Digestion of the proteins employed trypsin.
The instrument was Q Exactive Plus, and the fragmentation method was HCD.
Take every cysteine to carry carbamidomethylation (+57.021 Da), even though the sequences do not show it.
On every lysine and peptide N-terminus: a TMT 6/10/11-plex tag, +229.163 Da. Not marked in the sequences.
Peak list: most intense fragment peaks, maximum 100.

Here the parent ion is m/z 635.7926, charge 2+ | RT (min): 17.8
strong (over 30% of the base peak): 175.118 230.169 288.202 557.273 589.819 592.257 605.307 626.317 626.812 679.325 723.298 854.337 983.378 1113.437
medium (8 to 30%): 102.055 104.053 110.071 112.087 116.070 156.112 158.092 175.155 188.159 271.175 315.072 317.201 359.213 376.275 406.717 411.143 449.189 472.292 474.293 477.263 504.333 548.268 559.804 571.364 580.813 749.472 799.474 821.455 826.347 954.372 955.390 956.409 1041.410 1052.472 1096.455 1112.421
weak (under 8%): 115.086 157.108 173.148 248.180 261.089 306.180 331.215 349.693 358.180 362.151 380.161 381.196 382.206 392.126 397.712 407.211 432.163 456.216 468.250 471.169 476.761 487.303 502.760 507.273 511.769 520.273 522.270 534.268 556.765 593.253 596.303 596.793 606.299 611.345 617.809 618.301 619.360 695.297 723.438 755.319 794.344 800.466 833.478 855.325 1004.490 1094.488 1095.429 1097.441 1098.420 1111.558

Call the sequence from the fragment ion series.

The neutral mass calculated from the precursor m/z 635.7926 and charge 2+ is 1269.571 Da.

y series read C-terminus first; origin at water plus a proton (19.018):
y1 175.118: +156.100 = R
y2 288.202: +113.084 = L/I
y? 679.325: +391.123 = an unread stretch
y? 794.344: +115.019 = D
y? 954.372: +160.028 = C(+57.02)
Step from the last y ion to MH+: 316.21 = S with the terminal +229.16

The b ladder begins at 1.007 (a proton) and is read from the N-terminus:
b1 317.201: +316.194 = S with the terminal +229.16
b3 592.257: +275.056 = a gap, perhaps C(+57.02) + D
b4 723.298: +131.041 = M
b5 854.337: +131.039 = M
b6 983.378: +129.041 = E
b7 1096.455: +113.077 = L/I
Delta (MH+ - H2O - last b): 156.11 = R

The sequence assigned to this spectrum is SCDMMELR, and its computed mass is 1269.572 Da. The masses do not tell L from I, so that choice is not read from the ladders.

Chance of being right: 99%
Explained peaks: 175.118 = y1, 288.202 = y2, 679.325 = y5, 794.344 = y6, 954.372 = y7, 317.201 = b1, 592.257 = b3, 723.298 = b4, 854.337 = b5, 983.378 = b6, 1096.455 = b7, 157.108 = y1-H2O, 158.092 = y1-NH3, 271.175 = y2-NH3, 826.347 = a5, 955.390 = a6, 392.126 = int MME, 102.055 = Imm-E, 104.053 = Imm-M, 112.087 = Imm-R-NH3, 230.169 = tag ion